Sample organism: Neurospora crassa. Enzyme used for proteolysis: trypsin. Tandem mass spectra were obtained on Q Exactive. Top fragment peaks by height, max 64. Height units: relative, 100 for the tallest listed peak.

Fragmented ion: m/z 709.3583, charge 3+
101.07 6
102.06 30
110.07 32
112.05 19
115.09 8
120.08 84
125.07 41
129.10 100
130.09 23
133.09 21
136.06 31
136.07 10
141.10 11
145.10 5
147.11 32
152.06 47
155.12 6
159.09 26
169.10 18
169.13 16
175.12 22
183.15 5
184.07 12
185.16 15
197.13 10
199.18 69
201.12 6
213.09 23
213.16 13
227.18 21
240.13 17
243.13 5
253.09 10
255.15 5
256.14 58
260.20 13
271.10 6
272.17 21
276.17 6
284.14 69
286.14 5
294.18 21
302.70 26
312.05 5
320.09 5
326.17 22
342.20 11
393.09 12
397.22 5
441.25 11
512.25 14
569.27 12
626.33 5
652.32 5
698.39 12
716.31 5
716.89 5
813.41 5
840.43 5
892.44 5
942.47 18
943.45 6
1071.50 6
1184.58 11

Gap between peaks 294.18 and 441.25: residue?
The gap equals 147.07 and corresponds to phenylalanine (F), which has a residue mass of 147.07.

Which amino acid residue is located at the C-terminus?
Lysine, written K.

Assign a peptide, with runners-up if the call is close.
{"LLPWLDGM[+15.9949]LEEDEKFFK": "confident, 99%"}

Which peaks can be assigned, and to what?
147.11 [y1], 294.18 [y2], 441.25 [y3], 698.39 [y5], 813.41 [y6], 1071.50 [y8], 227.18 [b2], 942.47 [b8], 1184.58 [b10], 129.10 [y1-H2O], 130.09 [y1-NH3], 276.17 [y2-H2O], 199.18 [a2], 286.14 [int LDG], 320.09 [int DGM[+15.9949]], 397.22 [int LPW], 512.25 [int PWLD], 569.27 [int PWLDG], 716.31 [int PWLDGM[+15.9949]], 102.06 [imm(E)], 120.08 [imm(F)], 159.09 [imm(W)]

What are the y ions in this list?
y1, y2, y3, y5, y6 and y8.

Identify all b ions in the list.
b2, b8 and b10.